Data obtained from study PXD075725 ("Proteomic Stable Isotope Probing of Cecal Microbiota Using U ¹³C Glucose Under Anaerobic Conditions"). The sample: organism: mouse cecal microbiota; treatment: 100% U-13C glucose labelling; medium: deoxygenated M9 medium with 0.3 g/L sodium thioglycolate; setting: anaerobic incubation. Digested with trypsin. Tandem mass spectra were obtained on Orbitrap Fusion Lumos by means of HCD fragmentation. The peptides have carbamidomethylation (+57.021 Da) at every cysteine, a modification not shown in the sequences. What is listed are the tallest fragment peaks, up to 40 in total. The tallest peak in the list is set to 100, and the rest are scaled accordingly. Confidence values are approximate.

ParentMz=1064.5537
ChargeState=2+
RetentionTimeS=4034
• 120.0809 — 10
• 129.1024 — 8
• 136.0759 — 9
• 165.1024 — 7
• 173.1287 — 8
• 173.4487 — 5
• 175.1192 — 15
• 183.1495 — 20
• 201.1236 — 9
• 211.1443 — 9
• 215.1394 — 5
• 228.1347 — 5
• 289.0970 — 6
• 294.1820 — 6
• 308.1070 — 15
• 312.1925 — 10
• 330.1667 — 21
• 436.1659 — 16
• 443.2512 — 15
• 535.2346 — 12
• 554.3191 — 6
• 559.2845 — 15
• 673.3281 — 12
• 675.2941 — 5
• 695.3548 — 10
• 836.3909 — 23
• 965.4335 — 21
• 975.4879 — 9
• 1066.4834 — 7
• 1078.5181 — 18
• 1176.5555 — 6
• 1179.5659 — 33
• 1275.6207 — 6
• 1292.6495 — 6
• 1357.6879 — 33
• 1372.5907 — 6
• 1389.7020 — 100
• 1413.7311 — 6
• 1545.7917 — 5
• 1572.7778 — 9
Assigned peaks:
ion	m/z
y(12)	1357.69
b(3)	330.17
b(4)	443.25
y(1)	175.12
b(2)	201.12
y(9)	975.49
y(14)	1572.78
a(2)	173.13
Match: TVELINTPWVNNASAETLR
Posterior probability: 90%
Molecular formula: C93H150N26O31 | Error: -1.5 ppm | Explained intensity: 22% | Measured neutral mass: 2127.093 Da